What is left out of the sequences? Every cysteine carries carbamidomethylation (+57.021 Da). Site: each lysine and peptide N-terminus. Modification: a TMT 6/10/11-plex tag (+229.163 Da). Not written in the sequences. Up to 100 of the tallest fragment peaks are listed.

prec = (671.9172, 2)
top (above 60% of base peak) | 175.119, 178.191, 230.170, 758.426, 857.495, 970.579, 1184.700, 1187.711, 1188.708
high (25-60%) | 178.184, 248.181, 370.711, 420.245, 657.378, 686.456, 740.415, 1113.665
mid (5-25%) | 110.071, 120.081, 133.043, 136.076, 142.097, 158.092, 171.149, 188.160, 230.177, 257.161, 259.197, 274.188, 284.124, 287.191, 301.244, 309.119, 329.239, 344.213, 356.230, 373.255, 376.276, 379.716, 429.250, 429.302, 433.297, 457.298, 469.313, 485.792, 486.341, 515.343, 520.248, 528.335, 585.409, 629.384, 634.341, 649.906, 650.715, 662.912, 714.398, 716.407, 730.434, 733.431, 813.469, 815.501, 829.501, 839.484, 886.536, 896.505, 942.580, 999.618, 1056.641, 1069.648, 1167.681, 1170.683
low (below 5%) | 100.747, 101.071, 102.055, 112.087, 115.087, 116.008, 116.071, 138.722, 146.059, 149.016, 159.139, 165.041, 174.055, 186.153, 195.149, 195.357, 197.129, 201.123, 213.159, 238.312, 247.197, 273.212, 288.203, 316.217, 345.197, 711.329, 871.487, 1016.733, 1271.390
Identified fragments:
102.055 → imm(E)
112.087 → imm(R-NH3)
158.092 → y1-NH3
175.119 → y1
201.123 → int TV
213.159 → int VL
230.170 → tag ion
257.161 → y2-NH3
259.197 → a1
274.188 → y2
287.191 → b1
316.217 → a2
344.213 → b2
356.230 → y3-NH3
373.255 → y3
429.302 → a3
457.298 → b3
469.313 → y4-NH3
486.341 → y4
528.335 → b4
585.409 → y5
629.384 → a5
657.378 → b5
662.912 → precursor-H2O^2+
686.456 → y6
730.434 → a6
740.415 → b6-H2O
758.426 → b6
815.501 → y7
829.501 → a7
839.484 → b7-H2O
857.495 → b7
886.536 → y8
942.580 → a8
970.579 → b8
999.618 → y9
1056.641 → y10
1069.648 → b9
Proposed peptide: GGLAETVLVVR
Posterior probability: 0.99
PTMs: only the fixed ones | Backbone bonds with an ion: 10 of 10 | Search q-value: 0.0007 | Protein match: Amine oxidase [copper-containing] 3 (AOC3, Q16853) | Position in protein: 453-463 | Organism: Homo sapiens | Order not fixed by the main ion series: none

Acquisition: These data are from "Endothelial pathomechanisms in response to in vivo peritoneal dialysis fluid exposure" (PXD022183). Derived from Homo sapiens. The study examines how exposure to conventional glucose-based peritoneal dialysis fluid changes the proteome of peritoneal vascular endothelium. Omental arterioles were micro-dissected from biopsies of children on peritoneal dialysis and of age-matched controls with normal renal function, then compared by TMT multiplexed proteomics; a parallel in vitro endothelial cell model tested dialysis fluid with and without alanyl-glutamine. Proteolysis: trypsin. Precursors were fragmented using HCD; instrument: Q Exactive.